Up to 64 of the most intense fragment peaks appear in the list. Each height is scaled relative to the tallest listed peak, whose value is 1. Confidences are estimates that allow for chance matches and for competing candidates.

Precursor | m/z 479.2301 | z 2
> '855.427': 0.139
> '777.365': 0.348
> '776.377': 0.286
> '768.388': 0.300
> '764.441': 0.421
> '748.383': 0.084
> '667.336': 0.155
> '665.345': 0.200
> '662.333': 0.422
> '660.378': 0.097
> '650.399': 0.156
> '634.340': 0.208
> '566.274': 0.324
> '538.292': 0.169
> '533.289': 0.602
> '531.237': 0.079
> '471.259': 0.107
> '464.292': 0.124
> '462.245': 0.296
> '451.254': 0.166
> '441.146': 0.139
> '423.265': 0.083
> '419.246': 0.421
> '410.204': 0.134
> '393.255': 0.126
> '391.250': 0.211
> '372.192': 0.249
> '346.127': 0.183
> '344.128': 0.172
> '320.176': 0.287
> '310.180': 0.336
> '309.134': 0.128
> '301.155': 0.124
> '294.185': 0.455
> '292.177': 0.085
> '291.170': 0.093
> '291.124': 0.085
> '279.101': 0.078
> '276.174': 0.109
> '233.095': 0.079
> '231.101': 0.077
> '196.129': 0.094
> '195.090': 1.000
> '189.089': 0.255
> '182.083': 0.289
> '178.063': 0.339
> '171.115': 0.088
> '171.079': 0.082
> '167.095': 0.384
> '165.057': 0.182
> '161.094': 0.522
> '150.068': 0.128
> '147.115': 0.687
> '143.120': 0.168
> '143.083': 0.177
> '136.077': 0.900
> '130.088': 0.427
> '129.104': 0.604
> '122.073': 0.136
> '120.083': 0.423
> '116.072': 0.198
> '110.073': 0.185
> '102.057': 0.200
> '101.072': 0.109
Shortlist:
#1 RYVNENY [0.99]
Mods: none | Chemical formula: C42H60N12O14 | Calculated mass: 956.4352 Da | Error: +10.9 ppm | Neutral mass: 956.446 Da | Residues the ladder does not order: R1-Y2
Fragment matches: 136.08: imm. Y, 533.29: b4, 662.33: b5, 419.25: b3, 182.08: y1, 320.18: b2, 776.38: b6, 391.25: a3, 634.34: a5, 102.06: imm. E, 292.18: a2, 748.38: a6, 279.10: y2-NH3
Likely interfering peptide: GHNSVAVFK [z=2] - 147.12: y1, 195.09: b2, 294.19: y2, 309.13: b3, 393.26: y3, 464.29: y4, 566.27: b6, 650.40: y6, 665.35: b7, 764.44: y7

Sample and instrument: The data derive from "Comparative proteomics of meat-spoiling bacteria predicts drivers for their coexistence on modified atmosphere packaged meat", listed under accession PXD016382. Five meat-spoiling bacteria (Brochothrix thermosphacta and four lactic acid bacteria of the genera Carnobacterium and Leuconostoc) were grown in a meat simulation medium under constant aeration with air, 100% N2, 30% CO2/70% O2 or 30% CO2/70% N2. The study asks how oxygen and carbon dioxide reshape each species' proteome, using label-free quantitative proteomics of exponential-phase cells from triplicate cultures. The peptides come from proteins digested with trypsin. For these measurements the instrument was Q Exactive HF-X and fragmentation was done by HCD.